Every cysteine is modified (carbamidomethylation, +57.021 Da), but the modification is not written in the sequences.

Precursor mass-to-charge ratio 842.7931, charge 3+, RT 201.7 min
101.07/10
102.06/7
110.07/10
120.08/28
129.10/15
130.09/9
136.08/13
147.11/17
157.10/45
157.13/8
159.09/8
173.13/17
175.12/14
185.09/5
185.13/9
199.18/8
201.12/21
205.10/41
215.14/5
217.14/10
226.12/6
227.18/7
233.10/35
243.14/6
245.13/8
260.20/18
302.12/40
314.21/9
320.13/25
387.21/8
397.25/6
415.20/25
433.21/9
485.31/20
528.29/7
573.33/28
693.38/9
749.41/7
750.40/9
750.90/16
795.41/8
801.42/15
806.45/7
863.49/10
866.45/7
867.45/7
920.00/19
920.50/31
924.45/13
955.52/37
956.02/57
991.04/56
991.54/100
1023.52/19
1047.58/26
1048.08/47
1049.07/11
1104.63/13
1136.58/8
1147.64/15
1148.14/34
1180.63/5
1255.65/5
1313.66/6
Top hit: TMSLLAANNLLAGLRGEPMPSELK
Probability: 0.99
Monoisotopic mass: 2525.3346 Da
Intensity explained: 63%
Measured neutral mass: 2525.357 Da
Stretches of unproven order: T1-M2, N8-L10, L11-E17, P18-M19, P20-E22
Fragment annotation: {"102.06": "Imm-E", "129.10": "y(1)-18", "130.09": "y(1)-17", "147.11": "y(1)", "205.10": "a(2)", "233.10": "b(2)", "260.20": "y(2)", "302.12": "b(3)-18", "314.21": "SLL internal", "320.13": "b(3)", "415.20": "b(4)-18", "433.21": "b(4)", "528.29": "b(5)-18", "573.33": "y(5)", "749.41": "y(14)^2", "801.42": "y(7)", "920.00": "y(17)^2", "920.50": "y(17)^2 M+1", "955.52": "y(18)^2", "956.02": "y(18)^2 M+1", "991.04": "y(19)^2", "991.54": "y(19)^2 M+1", "1047.58": "y(20)^2", "1048.08": "y(20)^2 M+1", "1147.64": "y(22)^2", "1148.14": "y(22)^2 M+1"}

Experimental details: Taxon: Homo sapiens. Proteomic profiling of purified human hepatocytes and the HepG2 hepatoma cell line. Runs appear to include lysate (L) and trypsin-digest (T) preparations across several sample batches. The experiment used HCD for fragmentation.